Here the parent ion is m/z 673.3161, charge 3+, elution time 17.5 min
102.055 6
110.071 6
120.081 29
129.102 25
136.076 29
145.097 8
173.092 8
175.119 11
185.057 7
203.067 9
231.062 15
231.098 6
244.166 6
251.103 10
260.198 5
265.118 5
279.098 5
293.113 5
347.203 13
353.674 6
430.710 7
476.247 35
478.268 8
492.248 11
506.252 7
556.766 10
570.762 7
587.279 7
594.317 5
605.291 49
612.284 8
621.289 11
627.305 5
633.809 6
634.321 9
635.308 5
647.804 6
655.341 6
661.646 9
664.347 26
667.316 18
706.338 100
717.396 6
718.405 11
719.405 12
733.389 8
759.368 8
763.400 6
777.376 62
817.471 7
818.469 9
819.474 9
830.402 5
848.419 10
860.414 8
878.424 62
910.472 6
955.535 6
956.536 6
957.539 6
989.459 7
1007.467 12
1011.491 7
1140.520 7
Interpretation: DDFKKVDYETATEETAR
How sure: confident, 99%
PTMs: none
Molecular formula: C86H132N22O34
Mass error: -0.6 ppm
Cleavages seen: 12 of 16
Protein: Tungsten-containing formylmethanofuran dehydrogenase 2 subunit B (fwdB, Q6LWL8)
Location: 62-78
Residues whose order the peaks leave open: F3-K5, T15-A16
Fragment ions:
102.055 6 E immonium
110.071 6 ?
120.081 29 F immonium
129.102 25 ?
136.076 29 Y immonium
145.097 8 int(TA-CO)
173.092 8 int(TA)
175.119 11 y1
185.057 7 ?
203.067 9 a2
231.062 15 b2
231.098 6 int(ET)
244.166 6 ?
251.103 10 int(DY-CO)
260.198 5 ?
265.118 5 int(YE-CO)
279.098 5 int(DY)
293.113 5 int(YE)
347.203 13 y3
353.674 6 y6 2+
430.710 7 y8-H2O 2+
476.247 35 y4
478.268 8 ?
492.248 11 ?
506.252 7 ?
556.766 10 ?
570.762 7 b9 2+
587.279 7 y5-H2O
594.317 5 ?
605.291 49 y5
612.284 8 b10-H2O 2+
621.289 11 b10 2+
627.305 5 ?
633.809 6 ?
634.321 9 b5
635.308 5 ?
647.804 6 b11-H2O 2+
655.341 6 ?
661.646 9 ?
664.347 26 ?
667.316 18 p-H2O 3+
706.338 100 y6
717.396 6 ?
718.405 11 ?
719.405 12 ?
733.389 8 b6
759.368 8 y7-H2O
763.400 6 ?
777.376 62 y7
817.471 7 ?
818.469 9 ?
819.474 9 ?
830.402 5 b7-H2O
848.419 10 b7
860.414 8 y8-H2O
878.424 62 y8
910.472 6 ?
955.535 6 ?
956.536 6 ?
957.539 6 ?
989.459 7 y9-H2O
1007.467 12 y9
1011.491 7 ?
1140.520 7 b9

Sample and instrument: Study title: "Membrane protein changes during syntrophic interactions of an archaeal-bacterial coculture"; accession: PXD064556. The study's record names Nitratidesulfovibrio vulgaris str. Hildenborough and Methanococcus maripaludis S2. Conditions of this sample: treatment: monoculture; material: whole cells; medium: CCMA medium, anaerobic, 37 °C; time: stationary phase. The peptides come from proteins digested with trypsin. Fragmentation by HCD; spectra measured on Orbitrap Exploris 480.